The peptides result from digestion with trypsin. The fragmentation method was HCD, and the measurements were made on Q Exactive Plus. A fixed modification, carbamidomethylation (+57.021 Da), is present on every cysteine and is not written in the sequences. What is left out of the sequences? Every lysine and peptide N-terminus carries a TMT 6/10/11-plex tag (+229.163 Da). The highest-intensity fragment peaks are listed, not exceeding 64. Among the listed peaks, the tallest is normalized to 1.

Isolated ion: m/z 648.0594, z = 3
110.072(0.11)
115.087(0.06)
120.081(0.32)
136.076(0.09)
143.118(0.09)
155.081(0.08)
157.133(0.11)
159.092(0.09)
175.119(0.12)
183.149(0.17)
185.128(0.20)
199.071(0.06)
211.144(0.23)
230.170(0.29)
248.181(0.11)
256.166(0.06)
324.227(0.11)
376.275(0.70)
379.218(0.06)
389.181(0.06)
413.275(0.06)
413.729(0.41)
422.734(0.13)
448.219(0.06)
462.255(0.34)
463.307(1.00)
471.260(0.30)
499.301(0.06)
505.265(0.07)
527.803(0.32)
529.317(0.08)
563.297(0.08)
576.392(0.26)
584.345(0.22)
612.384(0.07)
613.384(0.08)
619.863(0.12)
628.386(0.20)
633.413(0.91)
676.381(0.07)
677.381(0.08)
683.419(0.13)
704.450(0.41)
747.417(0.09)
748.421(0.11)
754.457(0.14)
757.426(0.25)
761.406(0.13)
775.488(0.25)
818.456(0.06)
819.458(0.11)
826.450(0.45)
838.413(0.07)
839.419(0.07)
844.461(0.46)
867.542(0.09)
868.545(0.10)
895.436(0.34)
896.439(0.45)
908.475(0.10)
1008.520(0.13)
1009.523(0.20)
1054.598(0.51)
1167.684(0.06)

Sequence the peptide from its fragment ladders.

In neutral form, the 3+ precursor at m/z 648.0594 has a mass of 1941.156 Da.

y-ion series, C-terminus onward, starting at 19.018 (water plus a proton):
y1 376.275: +357.257 = K(+229.16)
y2 463.307: +87.032 = S
y3 576.392: +113.085 = L/I
y4 633.413: +57.021 = G
y5 704.450: +71.037 = A
y6 775.488: +71.038 = A
How far from the last y ion to MH+? 1166.68 = residues left unassigned

b ladder, read from the N-terminal end, beginning with a proton (1.007):
b 529.317: +528.310 = maybe L/I + W, after taking off the terminal +229.16; order not shown
b 628.386: +99.069 = V
b 757.426: +129.040 = E
b 844.461: +87.035 = S
b 1054.598: +210.137 = maybe L/I + P; order not shown
b 1167.684: +113.086 = L/I

These steps get as far as [gap 528.310]VES[gap 210.137]LAAGLSK, leaving the gaps open. Read L as L or I.

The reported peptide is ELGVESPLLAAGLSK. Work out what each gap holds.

528.310: [+229.1629]-ELG, 528.311 by calculation
210.137: PL, 210.137 by calculation
Calculated mass 1941.155 Da; observed 1941.156 Da.

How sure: confident
Marked peaks: internal LA-CO 157.133, internal PL-CO 183.149, internal LA 185.128, internal PL 211.144, whole tag 230.170, internal LAA 256.166, internal PLL 324.227, y1 376.275, y2 463.307, b3 529.317, y3 576.392, b4 628.386, y4 633.413, y5 704.450, b5 757.426, y6 775.488, b6-H2O 826.450, b6 844.461, b8 1054.598, b9 1167.684